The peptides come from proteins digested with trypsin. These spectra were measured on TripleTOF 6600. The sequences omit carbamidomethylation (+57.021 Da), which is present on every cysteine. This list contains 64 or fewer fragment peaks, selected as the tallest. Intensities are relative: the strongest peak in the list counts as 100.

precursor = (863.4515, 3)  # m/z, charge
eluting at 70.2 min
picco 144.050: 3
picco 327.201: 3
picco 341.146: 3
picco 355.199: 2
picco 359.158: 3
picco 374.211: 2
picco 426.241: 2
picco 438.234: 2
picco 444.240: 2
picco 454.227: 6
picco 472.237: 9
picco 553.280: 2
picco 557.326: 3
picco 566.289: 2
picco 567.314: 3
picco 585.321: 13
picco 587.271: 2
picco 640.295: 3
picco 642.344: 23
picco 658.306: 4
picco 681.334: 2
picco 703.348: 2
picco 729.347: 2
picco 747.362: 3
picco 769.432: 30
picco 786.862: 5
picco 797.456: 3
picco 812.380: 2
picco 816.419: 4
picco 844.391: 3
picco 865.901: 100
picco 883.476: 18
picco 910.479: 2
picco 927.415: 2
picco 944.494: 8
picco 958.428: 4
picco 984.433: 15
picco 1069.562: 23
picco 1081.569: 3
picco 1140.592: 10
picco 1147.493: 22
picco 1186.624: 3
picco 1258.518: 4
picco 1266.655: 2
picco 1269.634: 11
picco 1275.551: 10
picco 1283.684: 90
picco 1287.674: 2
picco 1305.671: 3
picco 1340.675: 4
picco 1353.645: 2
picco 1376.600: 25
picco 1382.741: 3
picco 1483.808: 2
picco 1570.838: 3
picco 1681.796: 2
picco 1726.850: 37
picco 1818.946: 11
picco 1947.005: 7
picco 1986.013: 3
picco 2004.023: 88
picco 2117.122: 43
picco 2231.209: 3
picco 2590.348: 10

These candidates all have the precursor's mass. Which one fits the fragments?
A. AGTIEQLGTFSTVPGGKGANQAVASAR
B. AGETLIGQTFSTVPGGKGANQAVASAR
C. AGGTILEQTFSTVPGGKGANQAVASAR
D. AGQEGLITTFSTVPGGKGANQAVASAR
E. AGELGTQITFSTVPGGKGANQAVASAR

Final answer: B, AGETLIGQTFSTVPGGKGANQAVASAR. b and y ion matches: 13 for A, 17 for B, 12 for C, 11 for D and 11 for E.

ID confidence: confident
Fragment assignments:
816.419: y8+
444.240: y9++
944.494: y10+
1186.624: y13+
1283.684: y14+
1382.741: y15+
1483.808: y16+
1570.838: y17+
1818.946: y19+
1947.005: y20+
2004.023: y21+
2117.122: y22+
359.158: b4+
472.237: b5+
585.321: b6+
642.344: b7+
1305.671: b13+
1266.655: y14-NH3+
1986.013: y21-H2O+
341.146: b4-H2O+
454.227: b5-H2O+
567.314: b6-H2O+
1287.674: b13-H2O+
557.326: a6+
355.199: TVPG internal